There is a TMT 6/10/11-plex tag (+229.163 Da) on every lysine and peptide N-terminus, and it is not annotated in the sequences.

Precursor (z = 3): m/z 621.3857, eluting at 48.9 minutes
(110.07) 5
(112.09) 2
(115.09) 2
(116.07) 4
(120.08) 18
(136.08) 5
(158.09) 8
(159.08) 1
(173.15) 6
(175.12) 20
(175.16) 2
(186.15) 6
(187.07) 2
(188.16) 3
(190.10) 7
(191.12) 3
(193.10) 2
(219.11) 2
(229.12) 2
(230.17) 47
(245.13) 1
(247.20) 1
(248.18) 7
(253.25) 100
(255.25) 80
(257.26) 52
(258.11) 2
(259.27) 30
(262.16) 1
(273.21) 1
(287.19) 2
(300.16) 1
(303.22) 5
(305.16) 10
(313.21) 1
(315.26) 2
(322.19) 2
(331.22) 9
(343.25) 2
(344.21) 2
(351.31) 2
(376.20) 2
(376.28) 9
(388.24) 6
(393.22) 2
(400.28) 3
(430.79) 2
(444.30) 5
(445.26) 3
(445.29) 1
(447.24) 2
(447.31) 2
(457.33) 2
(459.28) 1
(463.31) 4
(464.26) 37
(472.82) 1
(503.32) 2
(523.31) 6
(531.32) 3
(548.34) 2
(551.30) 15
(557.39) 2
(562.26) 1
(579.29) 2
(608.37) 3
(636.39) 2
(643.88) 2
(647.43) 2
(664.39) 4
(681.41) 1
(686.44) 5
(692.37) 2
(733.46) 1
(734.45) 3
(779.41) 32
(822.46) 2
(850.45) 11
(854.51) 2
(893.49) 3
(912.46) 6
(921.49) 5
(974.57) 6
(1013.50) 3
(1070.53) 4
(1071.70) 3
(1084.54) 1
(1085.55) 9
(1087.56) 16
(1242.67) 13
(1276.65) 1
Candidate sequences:
#1 LGMKPTEAISK [good, 90%]
Modifications: only the fixed ones | Monoisotopic mass: 1861.1315 Da | Precursor error: +2.0 ppm | Neutral mass: 1861.135 Da | Order not fixed by the main ion series: P5-E7
Ion assignments: y1 376.28, y2 463.31, y4 647.43, y7 974.57, b1 343.25, b2 400.28, b3 531.32, b7²⁺ 608.37, b8²⁺ 643.88, a1 315.26, a3 503.32, whole tag 230.17

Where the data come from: The sample material stems from Lathyrus oleraceus subsp. oleraceus. Yellow pea seeds were treated with radio frequency processing and the protein isolate was analysed by TMT-labelled global proteomics. Runs are fractions of two TMT plexes; the mixed conditions are labelled within each run. Experimental condition: material: seed protein isolate. Digestion enzyme: trypsin. The experiment used Q Exactive as its mass spectrometer.